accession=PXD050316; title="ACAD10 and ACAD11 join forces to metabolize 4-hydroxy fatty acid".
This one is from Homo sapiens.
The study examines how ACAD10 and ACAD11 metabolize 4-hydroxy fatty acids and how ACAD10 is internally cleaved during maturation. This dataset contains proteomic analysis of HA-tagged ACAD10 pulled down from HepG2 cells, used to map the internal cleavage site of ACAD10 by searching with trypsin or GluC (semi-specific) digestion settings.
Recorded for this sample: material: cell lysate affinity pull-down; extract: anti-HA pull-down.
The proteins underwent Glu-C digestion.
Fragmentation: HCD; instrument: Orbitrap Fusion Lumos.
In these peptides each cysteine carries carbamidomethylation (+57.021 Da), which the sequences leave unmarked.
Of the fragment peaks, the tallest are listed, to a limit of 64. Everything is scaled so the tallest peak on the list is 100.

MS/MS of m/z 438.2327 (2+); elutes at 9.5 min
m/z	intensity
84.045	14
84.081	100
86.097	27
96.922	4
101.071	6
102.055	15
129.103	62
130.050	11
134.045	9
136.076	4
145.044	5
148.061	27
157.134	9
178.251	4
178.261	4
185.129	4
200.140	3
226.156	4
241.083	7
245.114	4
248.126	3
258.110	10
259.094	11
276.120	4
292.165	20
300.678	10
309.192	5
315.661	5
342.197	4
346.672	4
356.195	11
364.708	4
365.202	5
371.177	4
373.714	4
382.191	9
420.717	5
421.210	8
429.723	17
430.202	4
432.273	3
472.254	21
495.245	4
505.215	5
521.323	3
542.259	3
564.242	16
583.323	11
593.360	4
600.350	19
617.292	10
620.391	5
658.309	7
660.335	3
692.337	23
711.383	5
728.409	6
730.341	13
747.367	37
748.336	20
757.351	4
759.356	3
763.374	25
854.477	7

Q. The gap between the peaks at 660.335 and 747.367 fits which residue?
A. Gap: 87.032 | Match: serine (S) | Residue mass: 87.032

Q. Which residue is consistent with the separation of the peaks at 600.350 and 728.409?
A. They sit 128.059 apart, and that matches glutamine (Q) (residue mass 128.059).

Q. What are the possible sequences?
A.
1. KSRLDQE (0.98)

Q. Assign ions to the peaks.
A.
84.045 → imm. E-H2O
84.081 → imm. K-NH3
86.097 → imm. L/I
101.071 → imm. Q
102.055 → imm. E
130.050 → y1-H2O
148.061 → y1
258.110 → y2-H2O
259.094 → y2-NH3
276.120 → y2
292.165 → b5-NH3 2+
300.678 → b5 2+
356.195 → b6-NH3 2+
364.708 → b6 2+
429.723 → precursor-NH3 2+
472.254 → internal SRLD
583.323 → b5-NH3
600.350 → b5
660.335 → y5
711.383 → b6-NH3
728.409 → b6
730.341 → y6-NH3
747.367 → y6